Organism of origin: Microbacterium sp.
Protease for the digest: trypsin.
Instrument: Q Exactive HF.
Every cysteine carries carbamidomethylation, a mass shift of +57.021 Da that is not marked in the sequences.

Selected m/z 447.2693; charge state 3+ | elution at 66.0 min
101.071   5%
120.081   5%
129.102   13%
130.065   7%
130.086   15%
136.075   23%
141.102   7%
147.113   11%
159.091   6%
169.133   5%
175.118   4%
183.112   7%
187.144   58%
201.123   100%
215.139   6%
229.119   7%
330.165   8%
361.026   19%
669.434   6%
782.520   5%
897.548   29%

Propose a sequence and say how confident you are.
DLTIDIGRPLVK, confident, 99%

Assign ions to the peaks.
129.102 y1-H2O, 130.086 y1-NH3, 147.113 y1, 187.144 LT-CO internal, 201.123 a2, 215.139 LT internal, 229.119 b2, 330.165 b3, 669.434 y6, 782.520 y7, 897.548 y8

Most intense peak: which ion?
Assignment for m/z 201.123: a2, i.e. the first 2 residues (DL), charge 1+, minus CO.

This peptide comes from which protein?
ABC transporter ATP-binding protein (PWF71_17340, A0AAJ5VB88, Microbacterium maritypicum), residues 18 to 29 (other genes whose proteins hold it: 1).